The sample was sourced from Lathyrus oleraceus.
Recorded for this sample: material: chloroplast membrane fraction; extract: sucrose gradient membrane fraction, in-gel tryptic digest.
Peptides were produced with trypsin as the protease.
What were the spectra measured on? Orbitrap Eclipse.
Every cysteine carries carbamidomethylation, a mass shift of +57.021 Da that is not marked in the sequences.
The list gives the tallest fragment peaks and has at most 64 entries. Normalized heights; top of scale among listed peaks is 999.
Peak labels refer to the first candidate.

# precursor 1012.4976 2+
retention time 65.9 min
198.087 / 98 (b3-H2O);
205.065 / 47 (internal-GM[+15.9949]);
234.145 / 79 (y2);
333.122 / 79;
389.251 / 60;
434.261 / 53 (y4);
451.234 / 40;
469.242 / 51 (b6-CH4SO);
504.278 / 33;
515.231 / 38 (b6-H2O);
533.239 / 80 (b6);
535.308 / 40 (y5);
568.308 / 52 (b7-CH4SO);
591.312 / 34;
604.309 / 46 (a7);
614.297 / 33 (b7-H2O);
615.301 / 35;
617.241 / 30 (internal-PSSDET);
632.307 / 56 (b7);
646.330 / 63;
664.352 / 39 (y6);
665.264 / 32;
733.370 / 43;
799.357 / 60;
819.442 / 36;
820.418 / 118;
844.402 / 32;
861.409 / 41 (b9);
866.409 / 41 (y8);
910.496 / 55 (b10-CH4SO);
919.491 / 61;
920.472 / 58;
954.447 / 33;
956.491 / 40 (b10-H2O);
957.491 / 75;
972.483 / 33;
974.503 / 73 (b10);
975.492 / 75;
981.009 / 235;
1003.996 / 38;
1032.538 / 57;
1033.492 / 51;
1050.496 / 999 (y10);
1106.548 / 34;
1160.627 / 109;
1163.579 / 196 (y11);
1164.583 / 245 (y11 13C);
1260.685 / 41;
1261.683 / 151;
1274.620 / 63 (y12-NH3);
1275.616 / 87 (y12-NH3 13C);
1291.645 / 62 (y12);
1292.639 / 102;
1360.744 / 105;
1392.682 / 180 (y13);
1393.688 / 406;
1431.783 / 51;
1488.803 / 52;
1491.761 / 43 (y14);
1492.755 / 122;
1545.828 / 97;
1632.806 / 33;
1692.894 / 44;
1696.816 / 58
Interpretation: GSALGM[+15.9949]VTQLPSSDETSISK
Confidence in the match: very high
Formula: C83H142N22O34S
Calculated mass: 2022.9780 Da
Matched intensity: 51%
Backbone bonds with an ion: 10 of 19
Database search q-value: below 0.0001
Residues the ladder does not order: G1-M6, P11-S12, S13-D14, S17-I18, S19-K20